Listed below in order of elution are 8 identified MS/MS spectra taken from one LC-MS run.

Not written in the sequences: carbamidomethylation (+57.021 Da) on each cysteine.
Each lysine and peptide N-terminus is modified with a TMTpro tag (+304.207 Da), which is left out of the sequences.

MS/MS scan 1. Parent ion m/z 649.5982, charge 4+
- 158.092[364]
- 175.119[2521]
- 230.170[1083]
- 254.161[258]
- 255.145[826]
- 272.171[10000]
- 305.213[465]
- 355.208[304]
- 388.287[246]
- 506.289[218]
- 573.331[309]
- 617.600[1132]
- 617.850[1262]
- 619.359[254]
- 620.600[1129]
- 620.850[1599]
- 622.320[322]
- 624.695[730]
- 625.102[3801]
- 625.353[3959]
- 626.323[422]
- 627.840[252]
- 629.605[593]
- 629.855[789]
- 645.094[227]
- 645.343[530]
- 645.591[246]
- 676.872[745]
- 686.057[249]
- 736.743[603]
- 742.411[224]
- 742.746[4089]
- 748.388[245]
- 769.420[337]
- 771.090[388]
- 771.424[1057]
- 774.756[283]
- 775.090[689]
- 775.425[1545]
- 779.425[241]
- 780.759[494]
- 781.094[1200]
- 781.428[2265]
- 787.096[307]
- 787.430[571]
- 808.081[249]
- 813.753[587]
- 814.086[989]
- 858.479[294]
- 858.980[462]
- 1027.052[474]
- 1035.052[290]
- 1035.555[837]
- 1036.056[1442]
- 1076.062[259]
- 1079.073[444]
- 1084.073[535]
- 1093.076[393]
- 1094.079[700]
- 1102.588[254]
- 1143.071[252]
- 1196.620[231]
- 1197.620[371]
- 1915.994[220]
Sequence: SNQNGKDSKPSST[+79.9663]PR 0.85; alternatively SNQNGKDSKPSS[+79.9663]TPR 0.05; alternatively SNQNGKDSKPS[+79.9663]STPR 0.05
Calculated monoisotopic mass: 2594.3635 Da
Explained intensity: 46%
Bonds covered: 8 of 14
Protein's organism: Homo sapiens
Stretches of unproven order: S1-N2, Q3-N4, G5-K6, S8-K9, P10-S11, S12-T13
Assignments under the best match: 175.12 = y(1)+; 272.17 = y(2)+; 622.32 = y(8)++; 506.29 = b(2)+; 748.39 = b(4)+; 619.36 = b(6)++; 676.87 = b(7)++; 624.70 = b(9)+++; 686.06 = b(11)+++; 158.09 = y(1)-NH3+; 254.16 = y(2)-H2O+; 255.15 = y(2)-NH3+; 355.21 = y(3)-H3PO4+; 626.32 = y(6)-H3PO4+; 573.33 = y(8)-H3PO4++; 625.10 = prec-H3PO4++++; 645.09 = prec-H2O++++; 645.34 = prec-NH3++++; 305.21 = tag ion; 625.35 = prec-H3PO4++++ M+1; 645.59 = prec-NH3++++ M+1

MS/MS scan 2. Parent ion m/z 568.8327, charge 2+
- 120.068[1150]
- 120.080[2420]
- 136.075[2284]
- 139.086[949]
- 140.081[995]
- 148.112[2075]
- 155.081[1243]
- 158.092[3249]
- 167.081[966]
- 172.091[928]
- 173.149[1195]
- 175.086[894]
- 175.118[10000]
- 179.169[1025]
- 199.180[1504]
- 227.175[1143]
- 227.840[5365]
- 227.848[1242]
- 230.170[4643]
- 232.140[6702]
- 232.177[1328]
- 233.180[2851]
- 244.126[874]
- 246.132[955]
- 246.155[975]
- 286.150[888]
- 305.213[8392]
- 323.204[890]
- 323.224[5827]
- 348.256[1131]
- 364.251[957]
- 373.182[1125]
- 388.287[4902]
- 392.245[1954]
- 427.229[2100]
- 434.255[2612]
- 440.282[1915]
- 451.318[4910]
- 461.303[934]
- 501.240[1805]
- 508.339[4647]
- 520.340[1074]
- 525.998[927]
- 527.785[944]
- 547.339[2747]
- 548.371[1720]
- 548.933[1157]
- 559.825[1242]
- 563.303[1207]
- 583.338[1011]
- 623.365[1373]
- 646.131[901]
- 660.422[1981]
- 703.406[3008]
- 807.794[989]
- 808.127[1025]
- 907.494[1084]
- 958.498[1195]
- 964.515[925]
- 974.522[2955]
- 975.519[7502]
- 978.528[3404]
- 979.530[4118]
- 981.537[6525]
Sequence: ELLSSQR 0.95
Calculated monoisotopic mass: 1135.6522 Da
Explained intensity: 23%
Bonds covered: 4 of 6
Protein's organism: Homo sapiens
Stretches of unproven order: S4-Q6
Assignments: 175.12 = y(1)+; 703.41 = y(6)+; 434.26 = b(1)+; 547.34 = b(2)+; 660.42 = b(3)+; 158.09 = y(1)-NH3+; 286.15 = y(2)-NH3+; 373.18 = y(3)-NH3+; 559.83 = prec-H2O++; 305.21 = tag ion

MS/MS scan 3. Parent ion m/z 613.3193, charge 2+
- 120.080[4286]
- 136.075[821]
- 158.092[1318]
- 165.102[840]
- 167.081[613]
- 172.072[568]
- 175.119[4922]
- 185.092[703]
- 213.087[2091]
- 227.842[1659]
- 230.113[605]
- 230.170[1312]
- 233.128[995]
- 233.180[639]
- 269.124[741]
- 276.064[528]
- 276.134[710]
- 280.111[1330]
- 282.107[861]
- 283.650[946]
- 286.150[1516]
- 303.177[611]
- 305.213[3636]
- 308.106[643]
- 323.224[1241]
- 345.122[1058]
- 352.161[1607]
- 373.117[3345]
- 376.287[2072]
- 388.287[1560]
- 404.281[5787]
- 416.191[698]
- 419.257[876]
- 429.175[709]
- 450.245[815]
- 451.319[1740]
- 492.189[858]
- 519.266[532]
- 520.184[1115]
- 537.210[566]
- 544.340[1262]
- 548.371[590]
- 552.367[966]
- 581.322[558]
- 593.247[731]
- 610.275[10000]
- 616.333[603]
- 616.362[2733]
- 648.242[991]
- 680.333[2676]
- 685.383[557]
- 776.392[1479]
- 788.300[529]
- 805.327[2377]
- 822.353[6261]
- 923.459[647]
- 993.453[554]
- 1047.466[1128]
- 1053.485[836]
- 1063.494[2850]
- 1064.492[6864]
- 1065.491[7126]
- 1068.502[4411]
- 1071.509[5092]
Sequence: VPDCFQR 0.99
Calculated monoisotopic mass: 1224.6246 Da
Explained intensity: 46%
Bonds covered: 5 of 6
Protein's organism: Homo sapiens
Stretches of unproven order: P2-D3
Assignments: 175.12 = y(1)+; 303.18 = y(2)+; 450.25 = y(3)+; 610.28 = y(4)+; 822.35 = y(6)+; 404.28 = b(1)+; 616.36 = b(3)+; 776.39 = b(4)+; 923.46 = b(5)+; 158.09 = y(1)-NH3+; 286.15 = y(2)-NH3+; 593.25 = y(4)-NH3+; 805.33 = y(6)-NH3+; 376.29 = a(1)+; 373.12 = int PDC; 520.18 = int PDCF; 648.24 = int PDCFQ; 120.08 = immonium F; 305.21 = tag ion

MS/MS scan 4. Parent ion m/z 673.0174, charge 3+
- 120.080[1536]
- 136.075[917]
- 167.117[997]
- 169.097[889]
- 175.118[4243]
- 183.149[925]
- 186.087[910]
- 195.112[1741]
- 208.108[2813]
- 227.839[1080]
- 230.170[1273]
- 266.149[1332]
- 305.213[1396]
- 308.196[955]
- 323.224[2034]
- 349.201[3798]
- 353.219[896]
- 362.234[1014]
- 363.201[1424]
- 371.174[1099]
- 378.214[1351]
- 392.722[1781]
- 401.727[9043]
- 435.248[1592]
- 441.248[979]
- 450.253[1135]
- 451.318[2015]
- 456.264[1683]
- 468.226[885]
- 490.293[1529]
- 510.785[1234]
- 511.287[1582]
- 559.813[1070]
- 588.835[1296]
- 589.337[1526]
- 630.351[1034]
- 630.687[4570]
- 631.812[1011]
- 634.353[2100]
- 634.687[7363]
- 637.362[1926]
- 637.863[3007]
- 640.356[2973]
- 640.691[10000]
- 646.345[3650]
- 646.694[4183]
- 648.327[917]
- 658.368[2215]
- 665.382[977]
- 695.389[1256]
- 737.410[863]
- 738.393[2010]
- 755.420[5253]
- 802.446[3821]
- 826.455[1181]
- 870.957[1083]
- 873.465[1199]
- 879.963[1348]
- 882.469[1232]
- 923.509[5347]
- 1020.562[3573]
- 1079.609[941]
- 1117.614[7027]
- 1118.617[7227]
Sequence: RGQSS[+79.9663]PPPAPPICLR 0.85; alternatively RGQS[+79.9663]SPPPAPPICLR 0.15
Calculated monoisotopic mass: 2016.0301 Da
Explained intensity: 45%
Bonds covered: 7 of 14
Protein's organism: Homo sapiens
Stretches of unproven order: R1-S5, P11-L14
Assignments under the best match: 175.12 = y(1)+; 658.37 = y(5)+; 755.42 = y(6)+; 378.21 = y(6)++; 826.46 = y(7)+; 923.51 = y(8)+; 1020.56 = y(9)+; 510.79 = y(9)++; 1117.61 = y(10)+; 631.81 = b(9)++; 738.39 = y(6)-NH3+; 802.45 = b(5)-H3PO4+; 401.73 = b(5)-H3PO4++; 450.25 = b(6)-H3PO4++; 640.36 = prec-H3PO4+++; 266.15 = int PPA; 308.20 = int PPI; 363.20 = int PPPA; 371.17 = int PIC; 468.23 = int PPIC; 305.21 = tag ion; 511.29 = y(9)++ M+1; 1118.62 = y(10)+ M+1

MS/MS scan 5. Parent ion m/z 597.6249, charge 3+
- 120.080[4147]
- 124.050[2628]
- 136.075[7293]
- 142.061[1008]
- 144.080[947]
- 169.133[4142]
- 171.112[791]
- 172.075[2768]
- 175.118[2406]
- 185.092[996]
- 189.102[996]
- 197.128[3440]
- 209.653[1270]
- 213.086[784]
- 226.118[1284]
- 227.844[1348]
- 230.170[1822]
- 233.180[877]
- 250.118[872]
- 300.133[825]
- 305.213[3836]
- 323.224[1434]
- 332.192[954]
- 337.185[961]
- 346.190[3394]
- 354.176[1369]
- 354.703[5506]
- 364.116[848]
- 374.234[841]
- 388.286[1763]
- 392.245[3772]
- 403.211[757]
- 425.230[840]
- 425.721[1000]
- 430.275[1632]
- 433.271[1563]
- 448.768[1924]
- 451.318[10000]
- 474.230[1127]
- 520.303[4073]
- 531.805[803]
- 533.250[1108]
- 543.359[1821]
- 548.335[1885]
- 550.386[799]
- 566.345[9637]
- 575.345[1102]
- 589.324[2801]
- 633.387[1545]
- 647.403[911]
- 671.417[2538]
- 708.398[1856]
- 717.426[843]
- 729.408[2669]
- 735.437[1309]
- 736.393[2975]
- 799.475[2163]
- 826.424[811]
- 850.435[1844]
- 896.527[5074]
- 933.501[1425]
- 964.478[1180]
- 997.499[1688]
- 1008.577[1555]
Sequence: SQS[+79.9663]FNNYDK 0.99
Calculated monoisotopic mass: 1789.8533 Da
Explained intensity: 41%
Bonds covered: 5 of 8
Protein's organism: Homo sapiens
Stretches of unproven order: S3-N6
Assignments: 451.32 = y(1)+; 566.35 = y(2)+; 729.41 = y(3)+; 392.25 = b(1)+; 520.30 = b(2)+; 548.34 = y(2)-H2O+; 826.42 = y(4)-NH3+; 589.32 = b(3)-H3PO4+; 736.39 = b(4)-H3PO4+; 850.44 = b(5)-H3PO4+; 964.48 = b(6)-H3PO4+; 120.08 = immonium F; 136.08 = immonium Y; 305.21 = tag ion

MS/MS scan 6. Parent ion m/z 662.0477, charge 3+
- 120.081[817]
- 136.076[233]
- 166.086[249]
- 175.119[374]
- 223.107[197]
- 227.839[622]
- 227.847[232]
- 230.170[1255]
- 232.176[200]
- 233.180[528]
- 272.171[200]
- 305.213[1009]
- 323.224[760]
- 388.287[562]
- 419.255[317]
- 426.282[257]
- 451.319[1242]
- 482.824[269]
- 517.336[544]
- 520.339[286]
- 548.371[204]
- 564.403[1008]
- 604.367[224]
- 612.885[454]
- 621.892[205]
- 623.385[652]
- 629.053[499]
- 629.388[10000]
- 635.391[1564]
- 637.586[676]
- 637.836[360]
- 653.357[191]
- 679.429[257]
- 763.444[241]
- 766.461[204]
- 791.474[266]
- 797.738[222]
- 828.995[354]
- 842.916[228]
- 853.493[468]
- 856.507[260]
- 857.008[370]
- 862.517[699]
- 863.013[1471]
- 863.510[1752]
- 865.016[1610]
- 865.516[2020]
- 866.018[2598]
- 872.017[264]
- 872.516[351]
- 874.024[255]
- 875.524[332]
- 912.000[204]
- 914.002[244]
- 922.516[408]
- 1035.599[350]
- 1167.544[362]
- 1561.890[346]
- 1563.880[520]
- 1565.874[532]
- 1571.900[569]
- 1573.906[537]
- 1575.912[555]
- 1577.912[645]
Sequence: NKLS[+79.9663]SSDLK 0.99
Calculated monoisotopic mass: 1983.1223 Da
Explained intensity: 38%
Bonds covered: 8 of 8
Protein's organism: Homo sapiens
Stretches of unproven order: none
Assignments: 451.32 = y(1)+; 564.40 = y(2)+; 679.43 = y(3)+; 766.46 = y(4)+; 853.49 = y(5)+; 1565.87 = y(8)+; 419.26 = b(1)+; 426.28 = b(2)++; 482.82 = b(3)++; 653.36 = b(6)++; 922.52 = y(6)-H3PO4+; 1035.60 = y(7)-H3PO4+; 517.34 = b(4)-H3PO4++; 604.37 = b(6)-H3PO4++; 629.39 = prec-H3PO4+++; 305.21 = tag ion

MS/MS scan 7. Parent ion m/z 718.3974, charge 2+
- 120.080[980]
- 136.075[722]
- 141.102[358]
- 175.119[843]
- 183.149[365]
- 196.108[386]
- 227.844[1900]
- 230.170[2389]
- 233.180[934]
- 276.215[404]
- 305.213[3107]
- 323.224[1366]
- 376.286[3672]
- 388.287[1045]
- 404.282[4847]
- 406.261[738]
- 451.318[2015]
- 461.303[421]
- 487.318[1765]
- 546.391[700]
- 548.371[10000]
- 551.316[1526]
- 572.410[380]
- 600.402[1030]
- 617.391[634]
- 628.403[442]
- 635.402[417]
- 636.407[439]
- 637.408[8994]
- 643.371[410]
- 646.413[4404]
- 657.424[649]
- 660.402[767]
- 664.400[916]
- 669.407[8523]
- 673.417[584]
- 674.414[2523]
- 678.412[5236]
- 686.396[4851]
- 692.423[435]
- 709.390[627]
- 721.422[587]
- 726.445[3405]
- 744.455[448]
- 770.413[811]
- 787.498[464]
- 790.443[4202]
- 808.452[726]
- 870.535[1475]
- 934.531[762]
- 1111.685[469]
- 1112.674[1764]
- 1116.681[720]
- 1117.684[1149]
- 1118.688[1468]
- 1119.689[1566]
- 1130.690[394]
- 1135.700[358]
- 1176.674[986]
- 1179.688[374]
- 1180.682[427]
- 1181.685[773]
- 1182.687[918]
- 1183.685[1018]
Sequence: VM[+15.9949]IGS[+79.9663]PK 0.99
Calculated monoisotopic mass: 1434.7803 Da
Explained intensity: 49%
Bonds covered: 6 of 6
Protein's organism: Homo sapiens
Stretches of unproven order: none
Assignments: 451.32 = y(1)+; 548.37 = y(2)+; 404.28 = b(1)+; 551.32 = b(2)+; 664.40 = b(3)+; 721.42 = b(4)+; 617.39 = y(3)-H3PO4+; 674.41 = y(4)-H3PO4+; 787.50 = y(5)-H3PO4+; 934.53 = y(6)-H3PO4+; 487.32 = b(2)-CH4SO+; 600.40 = b(3)-CH4SO+; 657.42 = b(4)-CH4SO+; 790.44 = b(5)-H3PO4+; 376.29 = a(1)+; 636.41 = a(3)+; 669.41 = prec-H3PO4++; 686.40 = prec-CH4SO++; 709.39 = prec-H2O++; 305.21 = tag ion

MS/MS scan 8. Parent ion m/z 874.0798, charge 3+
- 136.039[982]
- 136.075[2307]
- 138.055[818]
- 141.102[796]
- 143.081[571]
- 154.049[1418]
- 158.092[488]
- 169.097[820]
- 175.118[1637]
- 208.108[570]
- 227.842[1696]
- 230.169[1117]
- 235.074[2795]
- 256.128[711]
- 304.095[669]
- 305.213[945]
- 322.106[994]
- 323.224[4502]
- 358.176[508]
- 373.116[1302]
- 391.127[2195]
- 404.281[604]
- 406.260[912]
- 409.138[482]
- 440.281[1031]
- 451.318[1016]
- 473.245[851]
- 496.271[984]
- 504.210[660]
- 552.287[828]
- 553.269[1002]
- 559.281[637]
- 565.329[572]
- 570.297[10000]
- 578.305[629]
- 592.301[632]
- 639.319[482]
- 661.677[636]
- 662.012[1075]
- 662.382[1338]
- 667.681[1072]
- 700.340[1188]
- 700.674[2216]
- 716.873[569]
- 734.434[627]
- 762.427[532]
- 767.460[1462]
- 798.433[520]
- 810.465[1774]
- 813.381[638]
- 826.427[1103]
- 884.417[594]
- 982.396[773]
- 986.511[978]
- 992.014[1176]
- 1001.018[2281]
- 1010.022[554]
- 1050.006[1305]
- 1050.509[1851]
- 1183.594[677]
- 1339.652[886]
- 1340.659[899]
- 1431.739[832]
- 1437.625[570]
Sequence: SM[+15.9949]SSIPPYPASSLASSS[+79.9663]PPGSGR 0.85
Calculated monoisotopic mass: 2619.2212 Da
Explained intensity: 37%
Bonds covered: 6 of 22
Protein's organism: Homo sapiens
Stretches of unproven order: S1-I5, P6-Y8, P9-L13, A14-S17, P19-G22
Assignments: 175.12 = y(1)+; 473.25 = y(5)+; 570.30 = y(6)+; 982.40 = y(10)+; 1437.63 = y(15)+; 826.43 = b(5)+; 1183.59 = b(8)+; 158.09 = y(1)-NH3+; 552.29 = y(6)-H2O+; 553.27 = y(6)-NH3+; 639.32 = y(7)-H3PO4+; 813.38 = y(9)-H3PO4+; 884.42 = y(10)-H3PO4+; 1339.65 = y(15)-H3PO4+; 762.43 = b(5)-CH4SO+; 798.43 = a(5)+; 256.13 = int PAS; 304.10 = int M[+15.9949]SS-H2O; 322.11 = int M[+15.9949]SS; 358.18 = int PPY; 136.08 = immonium Y; 305.21 = tag ion; 1340.66 = y(15)-H3PO4+ M+1

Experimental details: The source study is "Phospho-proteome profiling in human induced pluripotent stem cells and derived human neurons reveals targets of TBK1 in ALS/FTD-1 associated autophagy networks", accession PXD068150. The sample derives from Homo sapiens. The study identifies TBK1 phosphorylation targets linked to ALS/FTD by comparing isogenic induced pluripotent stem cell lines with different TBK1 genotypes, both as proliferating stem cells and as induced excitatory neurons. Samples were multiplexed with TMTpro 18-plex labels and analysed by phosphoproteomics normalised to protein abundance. Recorded for this sample: method: TMTpro 18-plex, Orbitrap HCD MS2. Proteolytic enzyme: trypsin. Fragmented using HCD.